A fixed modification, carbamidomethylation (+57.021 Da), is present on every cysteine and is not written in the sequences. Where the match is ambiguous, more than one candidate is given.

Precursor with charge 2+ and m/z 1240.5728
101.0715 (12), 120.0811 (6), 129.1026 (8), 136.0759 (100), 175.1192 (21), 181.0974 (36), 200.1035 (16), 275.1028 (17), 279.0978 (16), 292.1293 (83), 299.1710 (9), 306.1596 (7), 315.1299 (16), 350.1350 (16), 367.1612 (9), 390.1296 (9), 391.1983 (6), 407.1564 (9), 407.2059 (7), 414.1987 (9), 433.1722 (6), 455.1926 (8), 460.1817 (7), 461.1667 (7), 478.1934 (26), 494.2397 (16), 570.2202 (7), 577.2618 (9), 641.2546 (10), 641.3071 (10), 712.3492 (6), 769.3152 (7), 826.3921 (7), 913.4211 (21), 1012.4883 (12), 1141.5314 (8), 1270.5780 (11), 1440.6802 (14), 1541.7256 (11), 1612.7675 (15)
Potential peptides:
1. YQYDAQVATGIEEVSNAFSTMR (99%)
Molecular formula: C107H162N28O38S
Explained intensity: 85%
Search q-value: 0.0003
Residues whose order the peaks leave open: Y1-Q2, G10-I11
Fragment assignments: 101.0715 -> imm Q, 120.0811 -> imm F, 136.0759 -> imm Y, 175.1192 -> y1, 200.1035 -> internal AQ, 275.1028 -> b2-NH3, 279.0978 -> internal YD, 292.1293 -> b2, 299.1710 -> internal AQV, 306.1596 -> y2, 315.1299 -> internal DAQ, 350.1350 -> internal YDA, 407.1564 -> internal QYD, 407.2059 -> y3, 414.1987 -> internal DAQV, 455.1926 -> b3, 478.1934 -> internal QYDA, 494.2397 -> y4, 570.2202 -> b4, 641.2546 -> b5, 641.3071 -> y5, 712.3492 -> y6, 769.3152 -> b6, 826.3921 -> y7, 913.4211 -> y8, 1012.4883 -> y9, 1141.5314 -> y10, 1270.5780 -> y11, 1440.6802 -> y13, 1541.7256 -> y14, 1612.7675 -> y15

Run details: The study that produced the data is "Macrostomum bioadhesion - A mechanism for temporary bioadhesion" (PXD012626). This sample is of Macrostomum lignano origin. Sample conditions: strain: DV1. Peptides were generated by digestion with trypsin. The mass spectrometer used was Q Exactive, with HCD as the fragmentation method.